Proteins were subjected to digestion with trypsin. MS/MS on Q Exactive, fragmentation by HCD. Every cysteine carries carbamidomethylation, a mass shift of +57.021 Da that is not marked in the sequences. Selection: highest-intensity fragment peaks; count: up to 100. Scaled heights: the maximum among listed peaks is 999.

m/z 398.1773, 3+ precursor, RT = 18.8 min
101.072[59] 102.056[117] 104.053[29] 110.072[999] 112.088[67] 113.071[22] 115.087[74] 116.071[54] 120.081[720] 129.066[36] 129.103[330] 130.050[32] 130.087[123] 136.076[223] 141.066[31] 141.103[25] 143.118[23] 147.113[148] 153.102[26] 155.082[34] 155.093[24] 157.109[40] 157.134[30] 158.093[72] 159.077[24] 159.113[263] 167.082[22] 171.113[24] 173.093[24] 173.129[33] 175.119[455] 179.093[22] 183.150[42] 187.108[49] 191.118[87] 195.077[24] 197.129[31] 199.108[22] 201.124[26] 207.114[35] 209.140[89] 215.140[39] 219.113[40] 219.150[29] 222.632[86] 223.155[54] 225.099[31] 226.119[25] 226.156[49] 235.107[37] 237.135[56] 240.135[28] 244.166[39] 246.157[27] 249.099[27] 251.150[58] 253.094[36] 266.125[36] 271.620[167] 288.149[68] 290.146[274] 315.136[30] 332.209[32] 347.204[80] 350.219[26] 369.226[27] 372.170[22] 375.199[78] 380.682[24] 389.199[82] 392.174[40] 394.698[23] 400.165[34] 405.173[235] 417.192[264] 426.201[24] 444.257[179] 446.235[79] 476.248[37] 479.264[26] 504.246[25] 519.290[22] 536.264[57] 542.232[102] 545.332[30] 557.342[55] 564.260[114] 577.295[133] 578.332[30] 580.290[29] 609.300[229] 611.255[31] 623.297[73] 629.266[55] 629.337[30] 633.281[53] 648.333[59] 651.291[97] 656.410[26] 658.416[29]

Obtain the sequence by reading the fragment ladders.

Precursor record: m/z 398.1773 | charge 3+ | neutral mass 1191.510 Da.

y ions read from the C-terminal end; the starting point is water plus a proton (19.018):
y1 175.119: +156.101 = R
y2 290.146: +115.027 = D
y3 405.173: +115.027 = D
y4 542.232: +137.059 = H
y5 629.266: +87.034 = S
Interval from the last y ion to the full peptide (MH+): 563.25 = unidentified residues

Take a proton (1.007) as the start and read the b series from the N-terminus:
b2 288.149: +287.142 = a gap consistent with M + R, or T + W
b3 417.192: +129.043 = E
b4 564.260: +147.068 = F
b5 651.291: +87.031 = S

These steps get as far as {287.142}EFSHDDR, leaving the gaps open.

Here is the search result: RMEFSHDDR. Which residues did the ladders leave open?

287.142 = RM (calculated 287.142)
Its calculated mass is 1191.509 Da, and the precursor gives 1191.510.

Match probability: 99%
Identified fragments: imm. H (110.072), imm. F (120.081), y1 (175.119), y2 (290.146), b3 (417.192), y3 (405.173), y4²⁺ (271.620), imm. E (102.056), b4 (564.260), y4 (542.232), b5 (651.291), a3 (389.199), a5 (623.297), y1-NH3 (158.093), b2 (288.149), imm. R-NH3 (112.088), a4 (536.264), y5 (629.266), b5-H2O (633.281), precursor-H2O³⁺ (392.174), y1-H2O (157.109), int. FS (235.107), int. HD (253.094), int. FS-CO (207.114), b3-NH3 (400.165), int. SH (225.099), y5-H2O (611.255), y5²⁺ (315.136), imm. M (104.053)